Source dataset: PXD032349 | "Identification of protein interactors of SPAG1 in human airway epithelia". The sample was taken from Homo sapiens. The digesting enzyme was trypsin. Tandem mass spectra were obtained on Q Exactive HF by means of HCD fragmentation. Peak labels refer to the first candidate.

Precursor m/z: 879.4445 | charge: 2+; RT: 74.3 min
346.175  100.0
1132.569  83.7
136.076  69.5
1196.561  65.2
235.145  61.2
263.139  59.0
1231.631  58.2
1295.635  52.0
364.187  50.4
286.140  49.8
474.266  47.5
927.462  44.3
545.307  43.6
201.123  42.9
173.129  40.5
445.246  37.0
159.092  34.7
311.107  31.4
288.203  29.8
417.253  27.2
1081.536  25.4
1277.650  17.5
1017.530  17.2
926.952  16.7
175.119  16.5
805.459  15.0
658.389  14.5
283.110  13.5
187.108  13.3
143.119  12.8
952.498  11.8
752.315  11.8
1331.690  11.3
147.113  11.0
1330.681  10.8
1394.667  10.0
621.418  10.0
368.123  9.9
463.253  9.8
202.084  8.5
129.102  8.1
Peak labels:
mz,ion
175.119,y1
288.203,y2
474.266,y4
545.307,y5
658.389,y6
805.459,y7
952.498,y8
1081.536,y9
1196.561,y10
1295.635,y11
263.139,b2
364.187,b3
463.253,b4
1132.569,y10-CH4SO
1231.631,y11-CH4SO
346.175,b3-H2O
445.246,b4-H2O
1277.650,b12-CH4SO
235.145,a2
173.129,internal TV-CO
201.123,internal TV
136.076,Y immonium
Proposed sequence: VYTVVDEM(+15.99)FLAGEIR
Confidence: almost certain
Theoretical neutral mass: 1756.8706 Da | Mass error: +2.2 ppm | Explained intensity: 73% | Bonds covered: 12 of 14 | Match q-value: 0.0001 | Species: Homo sapiens | Observed mass: 1756.874 Da | Residues whose order the peaks leave open: V1-Y2, G12-E13